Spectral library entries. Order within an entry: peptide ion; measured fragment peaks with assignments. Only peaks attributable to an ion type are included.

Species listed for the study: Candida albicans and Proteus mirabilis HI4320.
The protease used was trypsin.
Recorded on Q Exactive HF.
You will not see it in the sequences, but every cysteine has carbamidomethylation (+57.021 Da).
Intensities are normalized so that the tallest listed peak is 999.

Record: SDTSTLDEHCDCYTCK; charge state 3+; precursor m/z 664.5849
(129.102,633) y1-H2O
(130.086,474) y1-NH3
(133.043,287) imm(C(cam))
(136.076,364) imm(Y)
(147.113,626) y1
(161.092,252) int. TS-CO
(171.076,390) int. TS-H2O
(175.071,813) a2
(189.087,316) int. TS
(203.066,999) b2
(217.081,149) int. DT
(249.097,150) int. EH-H2O
(262.085,162) int. TC
(267.108,172) int. EH
(286.103,251) b3-H2O
(289.132,198) y2-H2O
(304.113,166) b3
(307.143,963) y2
(408.191,496) y3
(571.256,153) y4
(694.237,123) y10²⁺
(731.283,275) y5
(846.312,212) y6
(1006.340,407) y7
(1143.399,199) y8
Confidence in the match: 0.99